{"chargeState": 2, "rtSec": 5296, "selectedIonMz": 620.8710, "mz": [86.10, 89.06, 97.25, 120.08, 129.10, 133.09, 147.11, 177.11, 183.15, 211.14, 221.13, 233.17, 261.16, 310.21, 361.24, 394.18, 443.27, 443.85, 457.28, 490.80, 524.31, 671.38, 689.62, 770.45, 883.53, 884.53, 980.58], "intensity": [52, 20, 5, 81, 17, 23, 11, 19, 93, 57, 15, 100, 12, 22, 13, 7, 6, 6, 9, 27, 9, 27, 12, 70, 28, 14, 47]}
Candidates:
  FIPLVFYTLK	99%
PTMs: none | Monoisotopic mass: 1239.7267 Da | Precursor error: +0.6 ppm | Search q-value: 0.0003 | Measured neutral mass: 1239.727 Da | Residues whose order the peaks leave open: F1-I2, T8-L9
Fragment ions: 86.10 (imm(L/I)); 120.08 (imm(F)); 129.10 (y1-H2O); 147.11 (y1); 183.15 (int IP-CO); 211.14 (int IP); 233.17 (a2); 261.16 (b2); 310.21 (int PLV); 361.24 (y3); 457.28 (int PLVF); 490.80 (y8^2); 524.31 (y4); 671.38 (y5); 770.45 (y6); 883.53 (y7); 980.58 (y8)

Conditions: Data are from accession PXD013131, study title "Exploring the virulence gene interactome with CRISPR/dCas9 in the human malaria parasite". The sample derives from Plasmodium falciparum 3D7. Recorded for this sample: strain: 3D7. Protein cleavage by trypsin. The instrument in this experiment was Q Exactive HF-X; ions were fragmented by HCD.